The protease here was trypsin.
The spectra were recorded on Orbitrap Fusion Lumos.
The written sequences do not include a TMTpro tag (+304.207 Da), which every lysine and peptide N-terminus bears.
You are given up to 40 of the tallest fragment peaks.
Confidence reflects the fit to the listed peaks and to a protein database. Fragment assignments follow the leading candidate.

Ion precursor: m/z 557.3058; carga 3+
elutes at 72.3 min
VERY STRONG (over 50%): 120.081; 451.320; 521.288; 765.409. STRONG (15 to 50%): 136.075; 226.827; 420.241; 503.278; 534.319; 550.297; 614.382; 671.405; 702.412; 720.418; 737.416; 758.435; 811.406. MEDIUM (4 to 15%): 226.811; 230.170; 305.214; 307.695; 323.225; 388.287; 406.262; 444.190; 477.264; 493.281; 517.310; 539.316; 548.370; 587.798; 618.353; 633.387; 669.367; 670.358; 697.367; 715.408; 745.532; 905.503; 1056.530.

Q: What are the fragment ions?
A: y1 (451.320), y2 (614.382), y2^2+ (307.695), y3 (671.405), y4 (758.435), y5 (905.503), b1 (420.241), b2 (521.288), b4 (765.409), b7 (1056.530), b2-H2O (503.278), a4 (737.416), imm F (120.081), imm Y (136.075), intact tag (305.214)

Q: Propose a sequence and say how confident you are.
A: DTPFFSGYK - 99%